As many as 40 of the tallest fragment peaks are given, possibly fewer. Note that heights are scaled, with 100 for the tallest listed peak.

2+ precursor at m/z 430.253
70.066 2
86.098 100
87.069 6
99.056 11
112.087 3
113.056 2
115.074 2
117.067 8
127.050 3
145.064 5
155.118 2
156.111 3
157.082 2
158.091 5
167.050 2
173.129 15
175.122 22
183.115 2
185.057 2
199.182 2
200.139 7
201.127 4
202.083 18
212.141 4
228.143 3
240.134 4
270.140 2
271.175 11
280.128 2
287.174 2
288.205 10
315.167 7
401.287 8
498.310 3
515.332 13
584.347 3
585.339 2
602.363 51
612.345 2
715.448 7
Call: GSLSNILR
Match confidence: very high
Mods: none
Elemental formula: C36H66N12O12
Matched intensity: 84%
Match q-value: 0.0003
Precursor neutral mass: 858.491 Da
Order taken from the database: G1-S2
Fragment matches:
immonium L/I 86.098
immonium R-17 112.087
a(2) 117.067
b(2)-18 127.050
b(2) 145.064
y(1)-17 158.091
internal SL-28 173.129
y(1) 175.122
internal SL-18 183.115
internal SL 201.127
internal SN 202.083
b(3)-18 240.134
y(2)-17 271.175
y(2) 288.205
internal LSN 315.167
y(3) 401.287
y(4)-17 498.310
y(4) 515.332
y(5)-18 584.347
y(5)-17 585.339
y(5) 602.363
y(6) 715.448

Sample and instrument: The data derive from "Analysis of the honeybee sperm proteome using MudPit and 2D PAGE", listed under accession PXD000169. Sample source (organism): Apis mellifera. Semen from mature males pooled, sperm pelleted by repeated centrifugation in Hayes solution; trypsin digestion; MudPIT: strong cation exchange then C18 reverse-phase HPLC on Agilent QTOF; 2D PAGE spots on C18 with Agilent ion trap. Sample conditions: material: sperm; time: adult male, 2-3 weeks after emergence; method: MudPIT, strong cation exchange then C18, Agilent QTOF. Proteins were cut into peptides with trypsin.